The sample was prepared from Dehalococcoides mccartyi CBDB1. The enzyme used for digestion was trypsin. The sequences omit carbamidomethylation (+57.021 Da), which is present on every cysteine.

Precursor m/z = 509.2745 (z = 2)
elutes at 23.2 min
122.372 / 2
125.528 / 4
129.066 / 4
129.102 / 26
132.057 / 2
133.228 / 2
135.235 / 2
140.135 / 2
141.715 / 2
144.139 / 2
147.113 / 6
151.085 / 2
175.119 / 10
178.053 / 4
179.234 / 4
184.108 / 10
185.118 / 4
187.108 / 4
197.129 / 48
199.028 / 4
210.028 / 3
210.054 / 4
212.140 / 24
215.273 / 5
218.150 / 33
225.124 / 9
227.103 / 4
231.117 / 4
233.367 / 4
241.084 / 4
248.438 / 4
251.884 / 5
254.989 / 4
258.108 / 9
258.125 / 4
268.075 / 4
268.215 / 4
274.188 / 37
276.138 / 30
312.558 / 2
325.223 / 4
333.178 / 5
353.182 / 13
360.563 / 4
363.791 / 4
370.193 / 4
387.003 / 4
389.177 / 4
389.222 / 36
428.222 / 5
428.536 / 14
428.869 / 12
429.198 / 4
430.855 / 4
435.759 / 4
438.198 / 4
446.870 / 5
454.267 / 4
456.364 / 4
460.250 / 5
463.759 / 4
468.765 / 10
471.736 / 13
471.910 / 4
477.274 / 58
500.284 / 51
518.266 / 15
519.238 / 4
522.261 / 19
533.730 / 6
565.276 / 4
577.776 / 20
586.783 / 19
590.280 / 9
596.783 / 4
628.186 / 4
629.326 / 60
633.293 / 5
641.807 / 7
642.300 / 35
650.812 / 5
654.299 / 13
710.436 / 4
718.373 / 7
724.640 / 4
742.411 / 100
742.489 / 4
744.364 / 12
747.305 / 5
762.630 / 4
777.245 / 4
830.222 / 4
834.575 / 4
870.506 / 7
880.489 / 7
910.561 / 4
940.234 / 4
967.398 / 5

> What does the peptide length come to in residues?
8 residues in total.

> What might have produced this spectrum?
M(ox)KIEPEVR (prob. 99%)

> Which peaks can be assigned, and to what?
175.119 y1, 212.140 b2-CH4SO, 258.125 b2-H2O, 274.188 y2, 276.138 b2, 325.223 b3-CH4SO, 389.222 b3, 435.759 y7^2, 454.267 b4-CH4SO, 477.274 p-CH4SO^2, 500.284 y4, 518.266 b4, 629.326 y5, 742.411 y6, 744.364 b6, 870.506 y7